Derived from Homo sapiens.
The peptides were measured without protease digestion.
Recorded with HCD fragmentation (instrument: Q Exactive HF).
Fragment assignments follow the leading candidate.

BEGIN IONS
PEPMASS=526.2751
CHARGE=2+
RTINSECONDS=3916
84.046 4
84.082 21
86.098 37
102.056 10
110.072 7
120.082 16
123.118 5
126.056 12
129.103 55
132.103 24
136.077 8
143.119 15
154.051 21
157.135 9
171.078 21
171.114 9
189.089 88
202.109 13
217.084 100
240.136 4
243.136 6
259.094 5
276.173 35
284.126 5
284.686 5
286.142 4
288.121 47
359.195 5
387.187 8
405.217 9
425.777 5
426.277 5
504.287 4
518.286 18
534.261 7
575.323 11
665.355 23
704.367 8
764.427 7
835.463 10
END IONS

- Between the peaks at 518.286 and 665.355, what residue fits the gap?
  The step is 147.069; phenylalanine (F) has residue mass 147.068 and matches it.

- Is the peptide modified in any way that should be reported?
  No, nothing to report.

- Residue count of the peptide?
  9 residues in total.

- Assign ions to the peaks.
  132.103 is y1 +L, 518.286 is y4 +KEE, 665.355 is y5 +F, 764.427 is y6 +V, 835.463 is y7 +A, 217.084 is b2 +SE, 288.121 is b3 +A, 387.187 is b4 +V, 534.261 is b5 +F, 243.136 is y2-H2O, 189.089 is a2, 359.195 is a4, 143.119 is AV-CO internal, 171.114 is AV internal, 259.094 is EE internal, 276.173 is FK internal, 405.217 is FKE internal, 504.287 is VFKE internal, 84.046 is immonium E-H2O, 84.082 is immonium K-NH3, 86.098 is immonium L/I, 102.056 is immonium E, 120.082 is immonium F

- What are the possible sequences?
  SEAVFKEEL (prob. 99%)

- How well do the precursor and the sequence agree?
  From the calculated m/z, 526.2689, an error of +11.7 ppm follows.

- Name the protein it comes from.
  Centrosomal protein of 104 kDa (CEP104, O60308), residues 816 to 824.

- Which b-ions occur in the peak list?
  b2, b3, b4 and b5.